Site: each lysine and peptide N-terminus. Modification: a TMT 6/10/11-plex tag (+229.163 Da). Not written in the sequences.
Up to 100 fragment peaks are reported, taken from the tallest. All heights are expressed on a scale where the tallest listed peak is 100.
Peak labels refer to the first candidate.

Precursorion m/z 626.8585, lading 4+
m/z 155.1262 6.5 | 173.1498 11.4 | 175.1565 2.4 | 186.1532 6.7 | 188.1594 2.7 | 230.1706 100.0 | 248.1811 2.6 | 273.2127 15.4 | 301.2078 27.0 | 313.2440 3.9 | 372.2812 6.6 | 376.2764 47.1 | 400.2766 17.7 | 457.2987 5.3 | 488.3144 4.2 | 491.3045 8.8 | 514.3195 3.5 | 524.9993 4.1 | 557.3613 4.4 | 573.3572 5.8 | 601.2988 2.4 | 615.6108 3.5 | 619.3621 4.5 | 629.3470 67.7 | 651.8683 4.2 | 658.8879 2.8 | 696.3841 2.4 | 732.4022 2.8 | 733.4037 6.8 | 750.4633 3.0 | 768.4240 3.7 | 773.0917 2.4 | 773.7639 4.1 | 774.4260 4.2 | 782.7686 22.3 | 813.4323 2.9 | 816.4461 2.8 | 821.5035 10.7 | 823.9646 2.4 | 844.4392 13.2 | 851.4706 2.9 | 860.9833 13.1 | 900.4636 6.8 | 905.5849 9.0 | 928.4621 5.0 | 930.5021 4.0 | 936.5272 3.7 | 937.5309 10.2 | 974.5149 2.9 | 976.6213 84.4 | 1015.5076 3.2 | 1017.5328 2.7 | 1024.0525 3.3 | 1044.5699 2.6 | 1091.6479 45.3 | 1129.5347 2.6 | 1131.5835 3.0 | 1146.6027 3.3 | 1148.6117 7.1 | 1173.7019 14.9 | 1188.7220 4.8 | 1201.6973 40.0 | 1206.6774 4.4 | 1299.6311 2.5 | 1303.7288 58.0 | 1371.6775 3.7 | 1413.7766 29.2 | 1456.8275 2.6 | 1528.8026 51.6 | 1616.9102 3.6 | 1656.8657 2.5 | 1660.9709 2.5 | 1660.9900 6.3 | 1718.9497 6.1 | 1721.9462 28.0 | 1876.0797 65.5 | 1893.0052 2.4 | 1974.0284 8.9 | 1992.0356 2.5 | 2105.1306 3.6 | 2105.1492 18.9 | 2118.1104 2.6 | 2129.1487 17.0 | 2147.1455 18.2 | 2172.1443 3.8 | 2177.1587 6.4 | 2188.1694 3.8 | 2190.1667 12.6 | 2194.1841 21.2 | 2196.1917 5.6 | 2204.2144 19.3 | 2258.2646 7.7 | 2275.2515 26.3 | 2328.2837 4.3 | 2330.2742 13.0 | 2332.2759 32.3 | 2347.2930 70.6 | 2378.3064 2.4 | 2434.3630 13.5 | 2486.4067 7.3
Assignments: y1 376.2764, y2 491.3045, y4 905.5849, y5 976.6213, y6 1091.6479, y7 1206.6774, y8 1303.7288, y9 1660.9900, y11 1876.0797, y14 2105.1492, y15 2204.2144, b1 301.2078, b2 400.2766, b3 457.2987, b4 514.3195, b5 629.3470, b7 844.4392, b8 1201.6973, b10 1413.7766, b11 1528.8026, b13 1656.8657, b15 2129.1487, y14-NH3(2+) 1044.5699, a1 273.2127, a2 372.2812, a7 816.4461, a8 1173.7019, internal-SQK 573.3572, internal-PDDAGK 813.4323, whole tag 230.1706
Plausible peptides:
- AVGGDSQKPDDAGKDK (99%)
Mods: only the fixed ones
Chemical formula: C96[13C]16H186N24[15N]4O35
Theoretical neutral mass: 2503.4054 Da
Error: -0.2 ppm
Bonds covered: 14 of 15
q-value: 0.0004
Precursor neutral mass: 2503.405 Da
Residues the ladder does not order: S6-Q7

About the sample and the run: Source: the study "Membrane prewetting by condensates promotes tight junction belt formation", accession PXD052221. This sample is of Canis lupus familiaris origin. Time-resolved APEX2 proximity proteomics of ZO-1 in MDCK-II cells after a calcium switch, to follow how tight junction composition changes during belt assembly. Samples are compared with the calcium-depleted state (time zero) using TMT10plex labelling. Recorded for this sample: strain: MDCK-II. The digesting enzyme was trypsin. The spectra were recorded on Orbitrap Fusion Lumos.